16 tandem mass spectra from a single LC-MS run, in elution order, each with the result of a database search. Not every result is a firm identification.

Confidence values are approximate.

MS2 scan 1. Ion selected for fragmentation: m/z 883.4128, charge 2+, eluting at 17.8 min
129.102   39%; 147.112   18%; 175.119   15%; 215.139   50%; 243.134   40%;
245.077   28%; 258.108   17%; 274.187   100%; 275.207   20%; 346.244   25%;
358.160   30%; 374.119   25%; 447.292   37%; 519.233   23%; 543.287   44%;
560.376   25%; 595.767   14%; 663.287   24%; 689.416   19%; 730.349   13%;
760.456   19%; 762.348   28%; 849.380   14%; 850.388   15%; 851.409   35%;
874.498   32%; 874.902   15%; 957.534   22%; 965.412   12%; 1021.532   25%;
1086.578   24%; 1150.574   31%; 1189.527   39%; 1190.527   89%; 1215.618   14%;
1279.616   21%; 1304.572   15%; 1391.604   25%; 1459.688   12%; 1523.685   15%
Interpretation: LEDEEEM(+15.99)NAELTAKK
Confidence: very high, 99%
Chemical formula: C72H120N18O31S; Calculated monoisotopic mass: 1764.8088 Da; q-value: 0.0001; Measured neutral mass: 1764.811 Da
Fragment ions: {"y1": 147.112, "y2": 275.207, "y3": 346.244, "y4": 447.292, "y5": 560.376, "y6": 689.416, "y7": 760.456, "y8": 874.498, "y9": 1021.532, "y10": 1150.574, "y11": 1279.616, "y13": 1523.685, "y13²⁺": 762.348, "b2": 243.134, "b3": 358.160, "y1-H2O": 129.102, "y9-CH4SO": 957.534, "y10-CH4SO": 1086.578, "y11-CH4SO": 1215.618, "y13-CH4SO": 1459.688, "y13-CH4SO²⁺": 730.349, "a2": 215.139, "p-CH4SO²⁺": 851.409, "p-NH3²⁺": 874.902, "internal ED": 245.077, "internal EDE": 374.119}

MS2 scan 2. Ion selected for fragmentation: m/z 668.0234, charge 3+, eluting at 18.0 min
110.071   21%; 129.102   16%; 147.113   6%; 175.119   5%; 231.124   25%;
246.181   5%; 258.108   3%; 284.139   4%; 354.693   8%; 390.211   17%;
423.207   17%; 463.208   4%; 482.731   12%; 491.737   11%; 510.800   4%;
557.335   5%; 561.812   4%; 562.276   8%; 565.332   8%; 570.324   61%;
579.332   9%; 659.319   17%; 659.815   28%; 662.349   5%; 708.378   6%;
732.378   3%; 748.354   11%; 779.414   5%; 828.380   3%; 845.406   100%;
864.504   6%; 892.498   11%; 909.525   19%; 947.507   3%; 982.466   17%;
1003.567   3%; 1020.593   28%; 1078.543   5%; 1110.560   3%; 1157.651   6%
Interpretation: RITAHEALKHPWVC(+57.02)QR
Confidence: very high, 99%
Chemical formula: C88H140N30O22S; Calculated monoisotopic mass: 2001.0479 Da; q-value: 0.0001; From protein: Calcium/calmodulin-dependent protein kinase type II subunit beta (CAMK2B, Q13554); Location: 260-275; Organism: Homo sapiens; Measured neutral mass: 2001.048 Da
Fragment ions: {"y1": 175.119, "y3": 463.208, "y4": 562.276, "y5": 748.354, "y6": 845.406, "y6²⁺": 423.207, "y7": 982.466, "y7²⁺": 491.737, "y8": 1110.560, "b5": 579.332, "b6": 708.378, "b6²⁺": 354.693, "b7": 779.414, "b7²⁺": 390.211, "b8": 892.498, "b9": 1020.593, "b9²⁺": 510.800, "b10": 1157.651, "y6-NH3": 828.380, "b9-NH3": 1003.567, "b10-H2O²⁺": 570.324, "a8": 864.504, "p-NH3³⁺": 662.349, "internal PW": 284.139, "Imm-H": 110.071}

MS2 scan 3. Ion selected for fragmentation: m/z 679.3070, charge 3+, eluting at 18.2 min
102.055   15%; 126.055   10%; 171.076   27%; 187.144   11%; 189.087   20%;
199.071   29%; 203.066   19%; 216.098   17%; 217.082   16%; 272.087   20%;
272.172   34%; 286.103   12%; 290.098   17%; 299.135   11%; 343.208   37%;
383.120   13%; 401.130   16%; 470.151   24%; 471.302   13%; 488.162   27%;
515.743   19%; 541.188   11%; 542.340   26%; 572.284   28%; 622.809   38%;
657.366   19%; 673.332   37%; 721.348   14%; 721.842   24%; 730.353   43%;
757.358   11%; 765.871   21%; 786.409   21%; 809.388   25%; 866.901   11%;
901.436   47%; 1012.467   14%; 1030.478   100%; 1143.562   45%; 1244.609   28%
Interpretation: ESSDSANTTIEDEDAKAPR
Confidence: very high, 99%
Chemical formula: C80H130N24O38; Calculated monoisotopic mass: 2034.8978 Da; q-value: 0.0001; From protein: Calcium/calmodulin-dependent protein kinase type II subunit beta (CAMK2B, Q13554); Location: 393-411; Organism: Homo sapiens; Measured neutral mass: 2034.899 Da
Fragment ions: {"y2": 272.172, "y3": 343.208, "y4": 471.302, "y5": 542.340, "y6": 657.366, "y7": 786.409, "y8": 901.436, "y9": 1030.478, "y9²⁺": 515.743, "y10": 1143.562, "y10²⁺": 572.284, "y11": 1244.609, "y11²⁺": 622.809, "y12²⁺": 673.332, "y13²⁺": 730.353, "y14²⁺": 765.871, "y15²⁺": 809.388, "y16²⁺": 866.901, "b2": 217.082, "y9-H2O": 1012.467, "y13-H2O²⁺": 721.348, "y13-NH3²⁺": 721.842, "y14-NH3²⁺": 757.358, "b2-H2O": 199.071, "b3-H2O": 286.103, "b4-H2O": 401.130, "b5-H2O": 488.162, "a1": 102.055, "a2": 189.087, "internal SD": 203.066, "internal NT": 216.098, "internal SSD-H2O": 272.087, "internal SSD": 290.098}

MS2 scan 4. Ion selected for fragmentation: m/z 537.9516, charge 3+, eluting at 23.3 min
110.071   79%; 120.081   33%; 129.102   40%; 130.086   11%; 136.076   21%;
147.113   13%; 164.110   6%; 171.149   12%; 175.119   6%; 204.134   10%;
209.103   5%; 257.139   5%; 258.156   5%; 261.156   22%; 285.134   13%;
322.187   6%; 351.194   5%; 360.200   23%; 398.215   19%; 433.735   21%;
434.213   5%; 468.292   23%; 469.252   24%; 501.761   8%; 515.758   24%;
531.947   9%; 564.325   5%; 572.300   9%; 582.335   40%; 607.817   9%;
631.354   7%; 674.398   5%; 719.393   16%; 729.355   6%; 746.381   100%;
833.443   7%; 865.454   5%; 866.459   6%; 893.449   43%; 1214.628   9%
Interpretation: RTPLYDFHLAHGGK
Confidence: very high, 99%
Chemical formula: C74H110N22O19; Calculated monoisotopic mass: 1610.8318 Da; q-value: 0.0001; From protein: Aminomethyltransferase, mitochondrial (AMT, P48728); Location: 35-48; Organism: Homo sapiens; Measured neutral mass: 1610.833 Da
Fragment ions: {"y1": 147.113, "y2": 204.134, "y3": 261.156, "y4": 398.215, "y5": 469.252, "y6": 582.335, "y7": 719.393, "y7²⁺": 360.200, "y8": 866.459, "y8²⁺": 433.735, "b2": 258.156, "b4": 468.292, "b5": 631.354, "b6": 746.381, "b7": 893.449, "b8²⁺": 515.758, "b9²⁺": 572.300, "b10": 1214.628, "b10²⁺": 607.817, "y1-H2O": 129.102, "y1-NH3": 130.086, "b6-NH3": 729.355, "a7": 865.454, "p-H2O³⁺": 531.947, "internal AH": 209.103, "internal FH-CO": 257.139, "internal FH": 285.134, "internal HLA": 322.187, "Imm-H": 110.071, "Imm-F": 120.081, "Imm-Y": 136.076}

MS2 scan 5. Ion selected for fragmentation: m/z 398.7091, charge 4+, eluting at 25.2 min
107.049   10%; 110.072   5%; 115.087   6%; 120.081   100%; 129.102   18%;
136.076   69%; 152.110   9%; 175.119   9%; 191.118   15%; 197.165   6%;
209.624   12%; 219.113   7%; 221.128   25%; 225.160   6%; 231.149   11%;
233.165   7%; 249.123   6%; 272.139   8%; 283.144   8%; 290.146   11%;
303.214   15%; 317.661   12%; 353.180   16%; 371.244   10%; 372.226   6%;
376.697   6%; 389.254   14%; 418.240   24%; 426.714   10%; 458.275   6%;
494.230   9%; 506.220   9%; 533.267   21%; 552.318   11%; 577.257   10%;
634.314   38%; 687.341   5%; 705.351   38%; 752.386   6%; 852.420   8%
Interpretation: KLFYSTFATDDRK
Confidence: very high, 99%
Chemical formula: C73H110N18O22; Calculated monoisotopic mass: 1590.8042 Da; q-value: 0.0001; From protein: Enoyl-CoA hydratase, mitochondrial (ECHS1, P30084); Location: 261-273; Organism: Homo sapiens; Measured neutral mass: 1590.807 Da
Fragment ions: {"y2": 303.214, "y2²⁺": 152.110, "y3": 418.240, "y3²⁺": 209.624, "y4": 533.267, "y5": 634.314, "y5²⁺": 317.661, "y6": 705.351, "y6²⁺": 353.180, "y7": 852.420, "y7²⁺": 426.714, "b3": 389.254, "b4": 552.318, "y1-H2O": 129.102, "y6-H2O": 687.341, "b2-NH3": 225.160, "b3-H2O": 371.244, "b3-NH3": 372.226, "internal FA-CO": 191.118, "internal FA": 219.113, "internal TF-CO": 221.128, "internal TF": 249.123, "Imm-F": 120.081, "Imm-Y": 136.076}

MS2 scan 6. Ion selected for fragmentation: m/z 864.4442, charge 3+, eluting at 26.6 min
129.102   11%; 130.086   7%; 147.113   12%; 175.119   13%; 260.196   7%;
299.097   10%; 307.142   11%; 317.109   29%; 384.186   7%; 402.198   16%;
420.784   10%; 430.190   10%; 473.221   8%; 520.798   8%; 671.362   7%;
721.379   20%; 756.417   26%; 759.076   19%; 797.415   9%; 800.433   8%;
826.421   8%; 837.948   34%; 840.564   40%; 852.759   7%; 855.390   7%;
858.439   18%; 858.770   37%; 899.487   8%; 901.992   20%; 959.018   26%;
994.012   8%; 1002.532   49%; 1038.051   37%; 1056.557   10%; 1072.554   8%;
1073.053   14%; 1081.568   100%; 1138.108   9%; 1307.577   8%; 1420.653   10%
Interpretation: GGSDISASNKYGLATEGTRHTLTVR
Confidence: very high, 99%
Chemical formula: C108H179N35O39; Calculated monoisotopic mass: 2590.3099 Da; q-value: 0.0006; From protein: Myosin-binding protein C, cardiac-type (MYBPC3, Q14896); Location: 45-69; Organism: Homo sapiens; Measured neutral mass: 2590.311 Da
Fragment ions: {"y1": 175.119, "y9²⁺": 520.798, "y12²⁺": 671.362, "y14²⁺": 756.417, "y15²⁺": 837.948, "y16²⁺": 901.992, "y17²⁺": 959.018, "y18²⁺": 1002.532, "y19²⁺": 1038.051, "y20²⁺": 1081.568, "y21²⁺": 1138.108, "y22³⁺": 797.415, "b4": 317.109, "b5": 430.190, "y18-NH3²⁺": 994.012, "y20-H2O²⁺": 1072.554, "y20-NH3²⁺": 1073.053, "b4-H2O": 299.097, "a5": 402.198, "p-H2O³⁺": 858.439, "p-NH3³⁺": 858.770}

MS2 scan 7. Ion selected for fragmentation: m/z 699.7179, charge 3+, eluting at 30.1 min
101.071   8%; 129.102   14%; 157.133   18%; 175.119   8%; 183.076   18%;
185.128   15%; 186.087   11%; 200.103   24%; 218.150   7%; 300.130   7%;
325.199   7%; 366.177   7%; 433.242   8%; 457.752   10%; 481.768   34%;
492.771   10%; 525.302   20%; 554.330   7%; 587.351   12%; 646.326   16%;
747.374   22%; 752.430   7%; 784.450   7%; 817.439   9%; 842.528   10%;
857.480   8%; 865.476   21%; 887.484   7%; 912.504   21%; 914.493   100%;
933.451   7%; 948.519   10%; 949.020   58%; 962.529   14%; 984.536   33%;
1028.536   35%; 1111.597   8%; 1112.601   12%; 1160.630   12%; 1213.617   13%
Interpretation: GGPATPSLKGAPTPPAATPPSPK
Confidence: low, 60%
Other possibilities: anything else - low, 40%
Measured neutral mass: 2096.132 Da
Fragment ions: {"y5": 525.302, "y9": 865.476, "y9²⁺": 433.242, "y10": 962.529, "y10²⁺": 481.768, "y12": 1160.630, "y18²⁺": 857.480, "y1-H2O": 129.102, "b5-H2O": 366.177}

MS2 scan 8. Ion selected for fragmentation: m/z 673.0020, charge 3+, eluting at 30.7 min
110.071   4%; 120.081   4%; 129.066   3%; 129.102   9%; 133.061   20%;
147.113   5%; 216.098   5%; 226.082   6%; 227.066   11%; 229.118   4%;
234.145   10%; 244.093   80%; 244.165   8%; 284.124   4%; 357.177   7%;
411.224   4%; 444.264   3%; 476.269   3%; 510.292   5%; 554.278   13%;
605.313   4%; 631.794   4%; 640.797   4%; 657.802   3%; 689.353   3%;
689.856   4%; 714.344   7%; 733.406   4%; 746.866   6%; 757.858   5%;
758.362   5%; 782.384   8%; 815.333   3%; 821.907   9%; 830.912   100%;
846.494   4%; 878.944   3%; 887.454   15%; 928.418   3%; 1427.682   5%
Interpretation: DQLPADEC(+57.02)NKLKEEISK
Confidence: very high, 99%
Chemical formula: C84H141N23O32S; Calculated monoisotopic mass: 2015.9834 Da; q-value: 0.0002; From protein: Stress-70 protein, mitochondrial (HSPA9, P38646); Location: 601-617; Organism: Homo sapiens; Measured neutral mass: 2015.984 Da
Fragment ions: {"y1": 147.113, "y2": 234.145, "y4": 476.269, "y5": 605.313, "y6": 733.406, "y7": 846.494, "y11²⁺": 689.353, "y12²⁺": 746.866, "y13²⁺": 782.384, "y14²⁺": 830.912, "y14³⁺": 554.278, "y15²⁺": 887.454, "b2": 244.093, "b3": 357.177, "y1-H2O": 129.102, "y14-H2O²⁺": 821.907, "y15-NH3²⁺": 878.944, "b2-H2O": 226.082, "b2-NH3": 227.066, "a2": 216.098, "internal PAD": 284.124, "y11²⁺+i": 689.856}

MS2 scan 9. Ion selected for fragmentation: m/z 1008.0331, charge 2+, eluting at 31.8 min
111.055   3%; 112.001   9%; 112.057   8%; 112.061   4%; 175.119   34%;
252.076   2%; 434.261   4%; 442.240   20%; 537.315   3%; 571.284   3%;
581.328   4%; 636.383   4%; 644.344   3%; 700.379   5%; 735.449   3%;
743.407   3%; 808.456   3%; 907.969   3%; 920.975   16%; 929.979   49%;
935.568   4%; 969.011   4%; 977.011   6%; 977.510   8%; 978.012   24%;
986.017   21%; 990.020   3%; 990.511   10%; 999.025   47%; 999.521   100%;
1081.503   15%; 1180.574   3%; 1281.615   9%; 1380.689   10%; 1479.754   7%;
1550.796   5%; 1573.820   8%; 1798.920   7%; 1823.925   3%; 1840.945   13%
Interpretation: ARVDEYLAWQHTTLRR
Confidence: low, 60%
Other possibilities: anything else - low, 40%
Measured neutral mass: 2014.052 Da
Fragment ions: {"y1": 175.119, "y12": 1573.820, "b4": 442.240, "b5": 571.284, "b15": 1840.945, "b15²⁺": 920.975, "b15-NH3": 1823.925, "p-H2O²⁺": 999.025, "p-NH3²⁺": 999.521}

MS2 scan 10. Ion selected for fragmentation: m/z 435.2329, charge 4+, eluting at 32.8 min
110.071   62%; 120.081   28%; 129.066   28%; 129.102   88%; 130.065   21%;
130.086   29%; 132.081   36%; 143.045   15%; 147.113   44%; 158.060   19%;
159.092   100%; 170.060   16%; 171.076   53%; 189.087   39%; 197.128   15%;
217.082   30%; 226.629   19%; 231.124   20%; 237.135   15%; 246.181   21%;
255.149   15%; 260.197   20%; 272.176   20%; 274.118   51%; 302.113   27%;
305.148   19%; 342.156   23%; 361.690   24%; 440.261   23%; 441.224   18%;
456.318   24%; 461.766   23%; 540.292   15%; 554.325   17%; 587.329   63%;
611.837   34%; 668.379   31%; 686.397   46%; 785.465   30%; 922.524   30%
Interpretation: TDWLDGKHVVFGHVK
Confidence: very high, 99%
Chemical formula: C81H120N22O21; Calculated monoisotopic mass: 1736.8998 Da; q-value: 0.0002; From protein: Peptidyl-prolyl cis-trans isomerase F, mitochondrial (PPIF, P30405); Location: 161-175; Organism: Homo sapiens; Measured neutral mass: 1736.902 Da
Fragment ions: {"y1": 147.113, "y2": 246.181, "y4": 440.261, "y5": 587.329, "y6": 686.397, "y7": 785.465, "y8": 922.524, "y8²⁺": 461.766, "y10²⁺": 554.325, "y11²⁺": 611.837, "y12²⁺": 668.379, "b2": 217.082, "y1-H2O": 129.102, "y1-NH3": 130.086, "a2": 189.087, "internal HV": 237.135, "internal DW-CO": 274.118, "internal DW": 302.113, "internal FGH": 342.156, "internal VFGH": 441.224, "Imm-H": 110.071, "Imm-F": 120.081, "Imm-W": 159.092}

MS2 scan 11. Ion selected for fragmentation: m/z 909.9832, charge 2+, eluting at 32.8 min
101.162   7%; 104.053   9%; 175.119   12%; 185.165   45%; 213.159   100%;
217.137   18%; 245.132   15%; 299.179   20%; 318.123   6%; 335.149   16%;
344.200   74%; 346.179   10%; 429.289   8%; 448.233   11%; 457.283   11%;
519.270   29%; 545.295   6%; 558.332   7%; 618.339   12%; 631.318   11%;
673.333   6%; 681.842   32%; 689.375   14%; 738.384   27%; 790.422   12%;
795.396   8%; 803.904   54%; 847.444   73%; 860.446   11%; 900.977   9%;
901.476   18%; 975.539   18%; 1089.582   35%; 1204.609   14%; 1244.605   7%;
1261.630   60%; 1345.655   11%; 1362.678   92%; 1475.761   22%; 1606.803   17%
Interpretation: VIMITGDNKGTAVAIC(+57.02)R
Confidence: very high, 99%
Chemical formula: C76H135N23O24S2; Calculated monoisotopic mass: 1817.9492 Da; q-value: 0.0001; From protein: Sarcoplasmic/endoplasmic reticulum calcium ATPase 2 (ATP2A2, P16615); Location: 620-636; Organism: Homo sapiens; Measured neutral mass: 1817.952 Da
Fragment ions: {"y1": 175.119, "y2": 335.149, "y3": 448.233, "y4": 519.270, "y5": 618.339, "y6": 689.375, "y7": 790.422, "y8": 847.444, "y9": 975.539, "y10": 1089.582, "y10²⁺": 545.295, "y11": 1204.609, "y12": 1261.630, "y12²⁺": 631.318, "y13": 1362.678, "y13²⁺": 681.842, "y14": 1475.761, "y14²⁺": 738.384, "y15": 1606.803, "y15²⁺": 803.904, "y16²⁺": 860.446, "b2": 213.159, "b3": 344.200, "b4": 457.283, "b5": 558.332, "y2-NH3": 318.123, "y12-NH3": 1244.605, "y13-NH3": 1345.655, "y13-NH3²⁺": 673.333, "y15-NH3²⁺": 795.396, "a2": 185.165, "a4": 429.289, "p-H2O²⁺": 900.977, "p-NH3²⁺": 901.476, "internal IM-CO": 217.137, "internal IM": 245.132, "internal MIT": 346.179, "Imm-M": 104.053}

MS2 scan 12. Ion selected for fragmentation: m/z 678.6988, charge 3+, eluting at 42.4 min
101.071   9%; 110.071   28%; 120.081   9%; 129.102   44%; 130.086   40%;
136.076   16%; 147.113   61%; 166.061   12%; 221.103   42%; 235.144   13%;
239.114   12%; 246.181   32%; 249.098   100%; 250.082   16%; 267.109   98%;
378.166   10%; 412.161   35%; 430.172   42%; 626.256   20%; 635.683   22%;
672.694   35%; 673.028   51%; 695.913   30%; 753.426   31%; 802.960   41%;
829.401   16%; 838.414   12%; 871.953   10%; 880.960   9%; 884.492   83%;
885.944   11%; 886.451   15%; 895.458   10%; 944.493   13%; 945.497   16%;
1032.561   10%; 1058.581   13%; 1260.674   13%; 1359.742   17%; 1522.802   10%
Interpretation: EHYVDLKDRPFFAGLVK
Confidence: high, 90%
Chemical formula: C96H144N24O25; Calculated monoisotopic mass: 2033.0734 Da; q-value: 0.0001; Measured neutral mass: 2033.075 Da
Fragment ions: {"y1": 147.113, "y2": 246.181, "y12²⁺": 695.913, "y13²⁺": 753.426, "y14²⁺": 802.960, "y15²⁺": 884.492, "y16³⁺": 635.683, "b2": 267.109, "b3": 430.172, "b14²⁺": 838.414, "b16²⁺": 944.493, "y1-H2O": 129.102, "y1-NH3": 130.086, "b2-H2O": 249.098, "b3-H2O": 412.161, "b5-H2O": 626.256, "b14-H2O²⁺": 829.401, "b15-H2O²⁺": 885.944, "b15-NH3²⁺": 886.451, "a2": 239.114, "p-H2O³⁺": 672.694, "p-NH3³⁺": 673.028, "internal YVD": 378.166, "Imm-H": 110.071, "Imm-F": 120.081, "Imm-Y": 136.076}

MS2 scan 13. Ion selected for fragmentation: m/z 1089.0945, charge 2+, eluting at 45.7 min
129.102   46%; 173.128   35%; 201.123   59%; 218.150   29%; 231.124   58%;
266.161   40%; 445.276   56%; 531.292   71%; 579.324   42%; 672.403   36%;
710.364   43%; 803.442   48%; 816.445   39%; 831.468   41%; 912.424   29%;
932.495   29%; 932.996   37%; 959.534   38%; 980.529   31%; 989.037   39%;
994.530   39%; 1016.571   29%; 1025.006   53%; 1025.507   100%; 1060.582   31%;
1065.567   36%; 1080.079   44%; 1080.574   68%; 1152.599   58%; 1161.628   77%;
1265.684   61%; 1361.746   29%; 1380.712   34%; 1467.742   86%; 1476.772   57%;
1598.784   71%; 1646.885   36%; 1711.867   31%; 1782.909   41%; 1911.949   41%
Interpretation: TVLTGTKDTVTTGVMGAVNLAK
Confidence: very high, 99%
Chemical formula: C93H165N25O32S; Calculated monoisotopic mass: 2176.1773 Da; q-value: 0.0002; From protein: Perilipin-4 (PLIN4, Q96Q06); Location: 196-217; Organism: Homo sapiens; Measured neutral mass: 2176.174 Da
Fragment ions: {"y2": 218.150, "y4": 445.276, "y7": 672.403, "y8": 803.442, "y10": 959.534, "y11": 1060.582, "y12": 1161.628, "y14": 1361.746, "y15": 1476.772, "y19²⁺": 932.495, "y20²⁺": 989.037, "b2": 201.123, "b8": 816.445, "b10": 1016.571, "b20²⁺": 980.529, "y1-H2O": 129.102, "a2": 173.128, "p-NH3²⁺": 1080.574, "y19²⁺+i": 932.996}

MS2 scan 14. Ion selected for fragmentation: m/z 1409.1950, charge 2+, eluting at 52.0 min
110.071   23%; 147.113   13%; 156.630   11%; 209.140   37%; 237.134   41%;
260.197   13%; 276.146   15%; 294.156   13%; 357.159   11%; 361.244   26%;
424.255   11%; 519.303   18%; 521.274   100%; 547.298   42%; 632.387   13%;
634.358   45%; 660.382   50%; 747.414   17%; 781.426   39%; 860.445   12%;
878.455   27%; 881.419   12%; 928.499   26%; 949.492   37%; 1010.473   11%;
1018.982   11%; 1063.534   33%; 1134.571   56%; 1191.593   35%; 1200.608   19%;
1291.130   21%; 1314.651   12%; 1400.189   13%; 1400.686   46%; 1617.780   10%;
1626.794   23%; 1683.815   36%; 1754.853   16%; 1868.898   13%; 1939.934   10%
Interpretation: HVGPGVLSMANAGPNTNGSQFFIC(+57.02)TIK
Confidence: very high, 99%
Chemical formula: C123H193N35O37S2; Calculated monoisotopic mass: 2816.3738 Da; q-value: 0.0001; From protein: Peptidyl-prolyl cis-trans isomerase F, mitochondrial (PPIF, P30405); Location: 134-160; Organism: Homo sapiens; Measured neutral mass: 2816.375 Da
Fragment ions: {"y1": 147.113, "y2": 260.197, "y3": 361.244, "y4": 521.274, "y5": 634.358, "y6": 781.426, "y7": 928.499, "y10": 1200.608, "y11": 1314.651, "y14": 1626.794, "y15": 1683.815, "y16": 1754.853, "y17": 1868.898, "y18": 1939.934, "y25²⁺": 1291.130, "b2": 237.134, "b3": 294.156, "b6": 547.298, "b7": 660.382, "b8": 747.414, "b9": 878.455, "b10": 949.492, "b11": 1063.534, "b12": 1134.571, "b13": 1191.593, "b17": 1617.780, "b19²⁺": 881.419, "b21²⁺": 1018.982, "b3-H2O": 276.146, "b9-H2O": 860.445, "b21-NH3²⁺": 1010.473, "a2": 209.140, "a6": 519.303, "a7": 632.387, "p-H2O²⁺": 1400.189, "p-NH3²⁺": 1400.686, "Imm-H": 110.071}

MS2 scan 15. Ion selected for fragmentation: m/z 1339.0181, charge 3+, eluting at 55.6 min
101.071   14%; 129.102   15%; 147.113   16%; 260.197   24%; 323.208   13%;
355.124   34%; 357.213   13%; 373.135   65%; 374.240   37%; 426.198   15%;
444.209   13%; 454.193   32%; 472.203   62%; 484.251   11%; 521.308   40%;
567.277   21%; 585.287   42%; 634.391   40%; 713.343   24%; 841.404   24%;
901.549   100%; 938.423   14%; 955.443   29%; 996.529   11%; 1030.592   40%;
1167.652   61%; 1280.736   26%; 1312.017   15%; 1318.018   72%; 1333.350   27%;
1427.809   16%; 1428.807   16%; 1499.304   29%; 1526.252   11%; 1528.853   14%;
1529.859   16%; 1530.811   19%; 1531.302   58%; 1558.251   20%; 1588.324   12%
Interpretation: EDQVLQQNPPKFDKIEDM(+15.99)AMLTFLHEPAVLFNLK
Confidence: low, 50%
Other possibilities: EDQVLQQNPPKFDKIEDMAM(+15.99)LTFLHEPAVLFNLK - low, 45%
From protein: Myosin-6 (MYH6, P13533); Location: 73-106; Organism: Homo sapiens; Measured neutral mass: 4014.032 Da
Fragment ions, taking the likeliest candidate: {"y1": 147.113, "y2": 260.197, "y3": 374.240, "y4": 521.308, "y5": 634.391, "y8": 901.549, "y9": 1030.592, "y10": 1167.652, "y11": 1280.736, "y12": 1427.809, "y13": 1528.853, "y26²⁺": 1530.811, "b3": 373.135, "b4": 472.203, "b5": 585.287, "b6": 713.343, "b7": 841.404, "b8": 955.443, "y1-H2O": 129.102, "y3-NH3": 357.213, "b3-H2O": 355.124, "b4-H2O": 454.193, "b5-H2O": 567.277, "b8-NH3": 938.423, "a4": 444.209, "p-NH3³⁺": 1333.350, "internal PPK": 323.208, "internal LQQN": 484.251, "Imm-Q": 101.071, "y12+i": 1428.807, "y13+i": 1529.859, "y26²⁺+i": 1531.302}

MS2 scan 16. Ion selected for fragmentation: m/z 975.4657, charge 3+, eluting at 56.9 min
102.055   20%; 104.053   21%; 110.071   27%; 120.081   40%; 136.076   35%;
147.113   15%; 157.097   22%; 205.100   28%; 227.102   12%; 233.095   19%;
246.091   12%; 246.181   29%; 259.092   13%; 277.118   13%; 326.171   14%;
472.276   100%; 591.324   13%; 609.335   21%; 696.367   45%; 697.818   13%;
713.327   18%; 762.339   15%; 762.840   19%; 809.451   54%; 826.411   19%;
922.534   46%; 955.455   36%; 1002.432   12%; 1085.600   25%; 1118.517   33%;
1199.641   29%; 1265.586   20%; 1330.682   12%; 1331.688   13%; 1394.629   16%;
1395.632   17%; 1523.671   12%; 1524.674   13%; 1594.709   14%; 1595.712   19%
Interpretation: TMETLHLEYFEEAMNYLLSHPEVK
Confidence: very high, 99%
Chemical formula: C132H198N30O41S2; Calculated monoisotopic mass: 2923.3772 Da; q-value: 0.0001; From protein: Acyl-coenzyme A thioesterase 2, mitochondrial (ACOT2, P49753); Location: 261-284; Organism: Homo sapiens; Measured neutral mass: 2923.375 Da
Fragment ions: {"y1": 147.113, "y2": 246.181, "y4": 472.276, "y5": 609.335, "y6": 696.367, "y7": 809.451, "y8": 922.534, "y9": 1085.600, "y10": 1199.641, "y11": 1330.682, "b2": 233.095, "b6": 713.327, "b7": 826.411, "b8": 955.455, "b9": 1118.517, "b10": 1265.586, "b11": 1394.629, "b11²⁺": 697.818, "b12": 1523.671, "b12²⁺": 762.339, "b13": 1594.709, "y5-H2O": 591.324, "a2": 205.100, "internal PE": 227.102, "internal MN": 246.091, "internal EE": 259.092, "internal FE": 277.118, "internal PEV": 326.171, "Imm-E": 102.055, "Imm-M": 104.053, "Imm-H": 110.071, "Imm-F": 120.081, "Imm-Y": 136.076, "b12²⁺+i": 762.840, "y11+i": 1331.688, "b11+i": 1395.632, "b12+i": 1524.674, "b13+i": 1595.712}

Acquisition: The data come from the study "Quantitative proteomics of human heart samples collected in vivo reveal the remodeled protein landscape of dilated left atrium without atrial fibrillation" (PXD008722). The sample was obtained from Homo sapiens. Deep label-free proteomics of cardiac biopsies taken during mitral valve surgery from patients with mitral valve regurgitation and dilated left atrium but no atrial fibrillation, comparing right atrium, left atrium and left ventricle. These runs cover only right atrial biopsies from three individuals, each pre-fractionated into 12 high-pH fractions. The sample: material: right atrium biopsy; clinical group: mitral valve regurgitation; fraction: 5. The protease used was trypsin. Instrument: Q Exactive; fragmentation: HCD.